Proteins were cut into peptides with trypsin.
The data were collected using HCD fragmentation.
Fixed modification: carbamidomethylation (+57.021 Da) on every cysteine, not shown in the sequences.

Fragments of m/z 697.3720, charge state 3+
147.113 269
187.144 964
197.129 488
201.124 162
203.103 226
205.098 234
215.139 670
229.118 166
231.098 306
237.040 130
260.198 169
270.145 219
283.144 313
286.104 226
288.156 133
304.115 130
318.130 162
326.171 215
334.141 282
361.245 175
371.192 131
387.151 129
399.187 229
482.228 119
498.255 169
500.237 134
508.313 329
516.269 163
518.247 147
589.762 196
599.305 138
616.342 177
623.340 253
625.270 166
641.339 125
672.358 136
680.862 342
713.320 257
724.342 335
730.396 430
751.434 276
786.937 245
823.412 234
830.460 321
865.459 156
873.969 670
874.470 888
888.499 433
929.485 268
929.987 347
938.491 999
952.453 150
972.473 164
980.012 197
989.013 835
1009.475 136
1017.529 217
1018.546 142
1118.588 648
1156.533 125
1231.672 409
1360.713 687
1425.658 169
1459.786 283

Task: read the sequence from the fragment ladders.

The neutral mass of the precursor (m/z 697.3720, 3+) is 2089.094 Da.

y series, read from the C-terminus, starting from water plus a proton (19.018):
y1 147.113: +128.095 = K
y2 260.198: +113.085 = L/I
y3 361.245: +101.047 = T
y4 508.313: +147.068 = F
y5 623.340: +115.027 = D
y6 751.434: +128.094 = K
y7 888.499: +137.065 = H
y8 1017.529: +129.030 = E
y9 1118.588: +101.059 = T
y10 1231.672: +113.084 = L/I
y11 1360.713: +129.041 = E
y12 1459.786: +99.073 = V
Remaining mass between the last y ion and MH+: 630.32 = an unassigned stretch

The b series is read from the N-terminus and starts from a proton (1.007):
b2 215.139: +214.132 = a gap consistent with L/I + T
b(n) 518.247: +303.108 = an unassigned stretch
b(n) 730.396: +212.149 = a gap consistent with L/I + V

From b 518.247, y 1459.786 and the neutral mass: 113.08 = L/I

These singly charged ions give only part of the sequence: [gap 214.132][gap 303.108]LVELTEHKDFTLK. L is written for L/I.

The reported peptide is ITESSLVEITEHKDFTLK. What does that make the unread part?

- IT: calculated 214.132, observed 214.132
- ESS: calculated 303.107, observed 303.108
Peptide mass: 2089.094 Da (calculated).

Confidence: very high, 99%
Peak labels:
147.113 → y1
187.144 → a2
197.129 → b2-H2O
201.124 → internal-SL
203.103 → internal-TE-CO
215.139 → b2
229.118 → internal-VE
231.098 → internal-TE
260.198 → y2
270.145 → internal-SSL-H2O
286.104 → internal-ESS-H2O
288.156 → internal-SSL
304.115 → internal-ESS
318.130 → internal-TES
326.171 → b3-H2O
361.245 → y3
500.237 → b5-H2O
508.313 → y4
518.247 → b5
616.342 → y10++
623.340 → y5
680.862 → y11++
730.396 → b7
751.434 → y6
786.937 → y13++
830.460 → y14++
865.459 → y15-NH3++
873.969 → y15++
874.470 → y15++ iso1
888.499 → y7
929.485 → y16-H2O++
929.987 → y16-NH3++
938.491 → y16++
980.012 → y17-H2O++
989.013 → y17++
1017.529 → y8
1118.588 → y9
1231.672 → y10
1360.713 → y11
1459.786 → y12